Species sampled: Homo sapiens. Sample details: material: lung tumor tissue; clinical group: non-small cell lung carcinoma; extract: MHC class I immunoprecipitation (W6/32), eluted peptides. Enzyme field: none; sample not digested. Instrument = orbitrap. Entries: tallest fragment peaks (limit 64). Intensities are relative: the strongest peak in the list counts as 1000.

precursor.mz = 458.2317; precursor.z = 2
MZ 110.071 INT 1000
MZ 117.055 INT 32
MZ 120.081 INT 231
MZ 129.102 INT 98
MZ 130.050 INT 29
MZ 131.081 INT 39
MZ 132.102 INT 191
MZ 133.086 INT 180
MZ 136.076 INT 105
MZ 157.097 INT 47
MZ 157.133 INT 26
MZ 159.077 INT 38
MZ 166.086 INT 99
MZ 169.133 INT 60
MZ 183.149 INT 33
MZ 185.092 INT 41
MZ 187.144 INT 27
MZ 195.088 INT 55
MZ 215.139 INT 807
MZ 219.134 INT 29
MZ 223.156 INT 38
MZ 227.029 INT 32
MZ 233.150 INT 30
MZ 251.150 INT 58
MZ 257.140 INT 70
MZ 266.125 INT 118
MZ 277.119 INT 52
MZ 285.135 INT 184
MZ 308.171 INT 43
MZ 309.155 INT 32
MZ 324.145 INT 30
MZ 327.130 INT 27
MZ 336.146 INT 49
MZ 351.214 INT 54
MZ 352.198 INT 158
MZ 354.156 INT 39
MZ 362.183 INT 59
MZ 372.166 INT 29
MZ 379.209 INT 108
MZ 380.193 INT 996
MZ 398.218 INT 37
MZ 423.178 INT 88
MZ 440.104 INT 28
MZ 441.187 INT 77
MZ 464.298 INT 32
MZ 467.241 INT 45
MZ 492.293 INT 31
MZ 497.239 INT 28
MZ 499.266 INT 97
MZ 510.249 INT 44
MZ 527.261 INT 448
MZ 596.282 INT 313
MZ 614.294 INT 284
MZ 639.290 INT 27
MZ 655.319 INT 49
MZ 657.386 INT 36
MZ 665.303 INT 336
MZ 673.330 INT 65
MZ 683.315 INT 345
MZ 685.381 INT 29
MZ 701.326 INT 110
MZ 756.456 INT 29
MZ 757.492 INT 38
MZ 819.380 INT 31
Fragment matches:
y2	215.139
y6	673.330
b1	130.050
b3	380.193
b4	527.261
b5	614.294
b6	701.326
y6-H2O	655.319
b3-H2O	362.183
b5-H2O	596.282
b6-H2O	683.315
a3	352.198
a4	499.266
internal-SP-CO	157.097
internal-SP	185.092
internal-IH-CO	223.156
internal-IH	251.150
internal-HF-CO	257.140
internal-HF	285.135
internal-HFS-H2O	354.156
internal-HFS	372.166
internal-IHF	398.218
immonium H	110.071
immonium F	120.081
Candidate peptides:
- [Acetyl]-SIHFSSPV, probability 99%
Chemical formula: C42H62N10O13
Calculated mass: 914.4498 Da
Error: -1.0 ppm
Bond coverage: 6 of 7
From protein: Keratin, type II cytoskeletal 7 (KRT7, P08729)
Species: Homo sapiens
Order not shown by the fragments: P7-V8